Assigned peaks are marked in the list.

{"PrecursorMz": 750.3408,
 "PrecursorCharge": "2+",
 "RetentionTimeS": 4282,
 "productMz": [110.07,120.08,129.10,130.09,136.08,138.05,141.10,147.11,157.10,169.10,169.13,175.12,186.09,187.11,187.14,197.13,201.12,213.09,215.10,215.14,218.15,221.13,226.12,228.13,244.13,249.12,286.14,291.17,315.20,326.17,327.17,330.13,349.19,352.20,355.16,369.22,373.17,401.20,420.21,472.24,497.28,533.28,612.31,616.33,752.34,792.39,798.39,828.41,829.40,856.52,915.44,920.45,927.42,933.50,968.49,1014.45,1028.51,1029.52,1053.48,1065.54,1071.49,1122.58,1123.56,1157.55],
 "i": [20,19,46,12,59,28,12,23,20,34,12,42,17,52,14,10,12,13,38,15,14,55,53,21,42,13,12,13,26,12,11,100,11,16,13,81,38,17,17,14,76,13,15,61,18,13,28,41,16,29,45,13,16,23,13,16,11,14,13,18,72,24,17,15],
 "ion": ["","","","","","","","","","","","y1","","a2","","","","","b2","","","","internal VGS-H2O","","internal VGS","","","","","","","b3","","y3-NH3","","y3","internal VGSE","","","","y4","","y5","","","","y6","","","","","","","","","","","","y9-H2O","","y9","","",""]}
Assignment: VDDVGSEWDQPPR (0.99)
Molecular formula: C64H94N18O24
Calculated mass: 1498.6688 Da
Backbone bonds with an ion: 8 of 12
Protein match: alpha-amylase (LOC100788193, A0A0R0IUQ7)
Residues: 140-152
Neutral mass: 1498.667 Da

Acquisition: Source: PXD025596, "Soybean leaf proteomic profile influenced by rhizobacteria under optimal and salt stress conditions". The sample was prepared from Glycine max. Conditions of this sample: material: leaf; setting: growth chamber, vermiculite; time: 28 days after planting. Digestion: trypsin. MS used: Q Exactive HF.